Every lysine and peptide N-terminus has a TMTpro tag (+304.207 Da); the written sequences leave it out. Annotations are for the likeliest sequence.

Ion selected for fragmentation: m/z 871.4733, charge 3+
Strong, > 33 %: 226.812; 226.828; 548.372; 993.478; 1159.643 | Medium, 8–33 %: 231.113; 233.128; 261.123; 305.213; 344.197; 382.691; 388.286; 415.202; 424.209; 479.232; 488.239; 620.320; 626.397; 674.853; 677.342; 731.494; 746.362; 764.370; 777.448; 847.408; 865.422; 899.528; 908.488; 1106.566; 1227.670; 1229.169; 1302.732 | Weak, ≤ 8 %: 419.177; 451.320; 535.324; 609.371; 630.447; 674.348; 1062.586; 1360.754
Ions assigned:
int PY-CO: 233.128
int PY: 261.123
intact tag: 305.213
y5-NH3: 609.371
b3: 620.320
y5: 626.397
b4: 677.342
b5-H2O: 746.362
b5: 764.370
b6-H2O: 847.408
b6: 865.422
y8: 899.528
b7: 993.478
y9: 1062.586
b8: 1106.566
y10: 1159.643
Best hit: EADGSTQIFTVPYSSVPLLQR, probability 90%
Modifications: only the fixed ones; Calculated mass: 2611.3818 Da; Bonds covered: 10 of 20; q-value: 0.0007; Precursor neutral mass: 2611.398 Da

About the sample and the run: Proteolytic enzyme: trypsin. Data were collected on Orbitrap Fusion Lumos.